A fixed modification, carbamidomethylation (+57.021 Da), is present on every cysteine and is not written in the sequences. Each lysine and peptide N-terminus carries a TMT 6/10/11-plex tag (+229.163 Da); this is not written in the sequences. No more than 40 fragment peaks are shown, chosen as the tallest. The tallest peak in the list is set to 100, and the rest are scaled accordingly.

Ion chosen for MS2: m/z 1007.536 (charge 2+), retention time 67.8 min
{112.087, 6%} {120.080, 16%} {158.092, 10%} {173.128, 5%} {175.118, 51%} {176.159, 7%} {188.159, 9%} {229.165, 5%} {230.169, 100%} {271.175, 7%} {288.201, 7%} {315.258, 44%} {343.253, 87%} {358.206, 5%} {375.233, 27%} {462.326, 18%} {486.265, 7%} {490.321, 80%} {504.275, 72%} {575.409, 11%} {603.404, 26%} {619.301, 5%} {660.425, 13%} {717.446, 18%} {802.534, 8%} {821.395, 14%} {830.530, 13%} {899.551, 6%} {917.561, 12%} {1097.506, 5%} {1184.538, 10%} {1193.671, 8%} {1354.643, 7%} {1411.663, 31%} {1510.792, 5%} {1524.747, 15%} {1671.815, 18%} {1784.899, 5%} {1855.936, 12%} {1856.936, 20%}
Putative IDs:
  LFIGGLSFETTDESLR [almost certain]
Modifications: only the fixed ones
Monoisotopic mass: 2013.0622 Da
Bonds covered: 13 of 15
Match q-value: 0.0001
Annotation: 175.118: y1; 288.201: y2; 375.233: y3; 504.275: y4; 619.301: y5; 821.395: y7; 1097.506: y9; 1184.538: y10; 1354.643: y12; 1411.663: y13; 1524.747: y14; 1671.815: y15; 343.253: b1; 490.321: b2; 603.404: b3; 660.425: b4; 717.446: b5; 830.530: b6; 917.561: b7; 1193.671: b9; 1510.792: b12; 158.092: y1-NH3; 271.175: y2-NH3; 358.206: y3-NH3; 486.265: y4-H2O; 899.551: b7-H2O; 315.258: a1; 462.326: a2; 575.409: a3; 802.534: a6; 112.087: R-NH3 immonium; 120.080: F immonium; 230.169: intact tag

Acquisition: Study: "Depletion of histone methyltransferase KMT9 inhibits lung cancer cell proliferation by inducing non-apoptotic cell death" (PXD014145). The sample comes from Homo sapiens. The study asks what the histone methyltransferase KMT9 does in lung cancer cells. A549 lung adenocarcinoma cells were transfected with control siRNA or siRNA against KMT9alpha (4 replicates each), and proteomes were compared by TMT multiplexing alongside RNA-Seq and functional assays. Sample details: strain: A549; material: cells; time: 3 days after transfection; medium: DMEM with 10% fetal calf serum; mixed conditions: siControl and siKMT9alpha knock-down, 4 replicates each. Proteolytic enzyme: trypsin. The fragmentation method was HCD, and the measurements were made on Q Exactive.